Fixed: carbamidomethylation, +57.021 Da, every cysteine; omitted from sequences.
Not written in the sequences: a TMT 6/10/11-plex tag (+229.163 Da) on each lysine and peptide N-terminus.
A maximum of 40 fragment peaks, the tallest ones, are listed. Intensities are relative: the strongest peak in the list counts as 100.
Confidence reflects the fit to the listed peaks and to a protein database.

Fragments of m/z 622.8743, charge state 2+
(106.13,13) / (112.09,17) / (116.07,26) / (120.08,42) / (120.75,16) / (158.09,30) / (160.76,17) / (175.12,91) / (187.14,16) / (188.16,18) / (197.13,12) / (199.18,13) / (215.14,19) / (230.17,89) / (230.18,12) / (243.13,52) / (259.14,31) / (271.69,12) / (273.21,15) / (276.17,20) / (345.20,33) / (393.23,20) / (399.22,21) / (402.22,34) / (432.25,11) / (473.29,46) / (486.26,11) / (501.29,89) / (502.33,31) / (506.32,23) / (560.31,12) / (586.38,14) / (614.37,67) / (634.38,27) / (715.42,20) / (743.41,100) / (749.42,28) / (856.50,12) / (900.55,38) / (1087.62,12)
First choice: DGVIELITR 99%
PTMs: only the fixed ones
Formula: C52[13C]4H98N13[15N]O17
Monoisotopic mass: 1243.7339 Da
Precursor mass error: +0.1 ppm
Cleavages seen: 8 of 8
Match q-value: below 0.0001
Precursor neutral mass: 1243.734 Da
Explained peaks:
- 175.12: y_1
- 276.17: y_2
- 502.33: y_4
- 900.55: y_8
- 345.20: b_1
- 402.22: b_2
- 501.29: b_3
- 614.37: b_4
- 743.41: b_5
- 856.50: b_6
- 158.09: y_1-NH3
- 259.14: y_2-NH3
- 473.29: a_3
- 586.38: a_4
- 715.42: a_5
- 187.14: int. IT-CO
- 197.13: int. IT-H2O
- 215.14: int. IT
- 243.13: int. IE
- 399.22: int. GVIE
- 112.09: imm. R-NH3
- 230.17: whole tag

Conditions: Derived from Drosophila melanogaster. Conditions of this sample: material: whole embryos; time: 3-5 h after egg laying (post-MZT); extract: iPOND streptavidin pull-down of EdU-labelled nascent chromatin; multiplexed conditions: EdU pulse and thymidine chase replicates. Protein digestion was performed with trypsin. Note that fragmentation was by HCD.